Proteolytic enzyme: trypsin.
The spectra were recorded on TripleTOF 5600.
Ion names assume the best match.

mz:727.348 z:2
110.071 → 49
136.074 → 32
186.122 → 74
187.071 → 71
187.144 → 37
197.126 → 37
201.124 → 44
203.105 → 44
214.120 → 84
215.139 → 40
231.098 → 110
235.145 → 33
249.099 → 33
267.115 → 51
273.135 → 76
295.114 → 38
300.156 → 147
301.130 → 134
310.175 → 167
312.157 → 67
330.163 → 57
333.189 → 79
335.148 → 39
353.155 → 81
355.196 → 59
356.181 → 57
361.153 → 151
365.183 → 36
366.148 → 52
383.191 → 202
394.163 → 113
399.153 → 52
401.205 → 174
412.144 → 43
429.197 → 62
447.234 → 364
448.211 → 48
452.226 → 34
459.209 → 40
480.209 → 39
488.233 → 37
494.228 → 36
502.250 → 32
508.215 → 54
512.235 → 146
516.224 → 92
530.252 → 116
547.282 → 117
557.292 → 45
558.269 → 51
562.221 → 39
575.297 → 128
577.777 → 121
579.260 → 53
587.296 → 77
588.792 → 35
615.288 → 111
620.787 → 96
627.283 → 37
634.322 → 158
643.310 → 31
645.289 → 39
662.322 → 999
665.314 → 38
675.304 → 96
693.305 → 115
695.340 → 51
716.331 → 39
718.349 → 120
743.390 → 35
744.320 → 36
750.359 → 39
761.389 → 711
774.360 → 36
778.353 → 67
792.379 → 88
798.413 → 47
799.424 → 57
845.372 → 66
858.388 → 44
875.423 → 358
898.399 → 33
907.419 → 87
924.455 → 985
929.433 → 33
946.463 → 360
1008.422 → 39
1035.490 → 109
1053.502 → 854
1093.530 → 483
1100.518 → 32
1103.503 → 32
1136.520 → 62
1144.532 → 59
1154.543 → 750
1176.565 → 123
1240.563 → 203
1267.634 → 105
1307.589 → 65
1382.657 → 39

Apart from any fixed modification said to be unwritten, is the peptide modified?
None.

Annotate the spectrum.
| m/z | ion |
|---|---|
| 662.322 | y5 |
| 924.455 | y7 |
| 1053.502 | y8 |
| 1154.543 | y9 |
| 761.389 | y6 |
| 447.234 | y3 |
| 383.191 | b4-H2O |
| 401.205 | b4 |
| 310.175 | y2 |
| 634.322 | y10^2 |
| 300.156 | b3 |
| 512.235 | b5-H2O |
| 301.130 | int. HY |
| 575.297 | y4 |
| 577.777 | y9^2 |
| 718.349 | p-H2O^2 |
| 530.252 | b5 |
| 693.305 | b6 |
| 394.163 | int. TEY |
| 231.098 | int. TE |
| 1035.490 | y8-H2O |
| 1267.634 | y10 |
| 675.304 | b6-H2O |
| 516.224 | int. SQHY |
| 792.379 | b7 |
| 907.419 | y7-NH3 |
| 353.155 | int. SQH |
| 273.135 | int. HY-CO |
| 187.071 | b2 |
| 1307.589 | b11 |
| 1136.520 | y9-H2O |
| 1144.532 | b10 |
| 558.269 | y4-NH3 |
| 110.071 | H immonium |
| 459.209 | int. DLTE |
| 215.139 | int. LT |
| 1382.657 | y11 |
| 645.289 | y5-NH3 |
| 335.148 | int. SQH-H2O |
| 665.314 | a6 |
| 187.144 | int. LT-CO |
| 197.126 | int. LT-H2O |
| 774.360 | b7-H2O |
| 743.390 | y6-H2O |
| 452.226 | int. VSQH |
| 502.250 | a5 |
| 136.074 | Y immonium |

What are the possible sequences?
- ADLTEYVSQHYK, probability 99%

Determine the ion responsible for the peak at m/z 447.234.
m/z 447.234 is labelled y3, which refers to the last 3 residues (HYK), charge 1+.

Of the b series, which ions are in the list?
b2, b3, b4, b5, b6, b7, b10 and b11.

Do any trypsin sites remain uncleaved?
None present.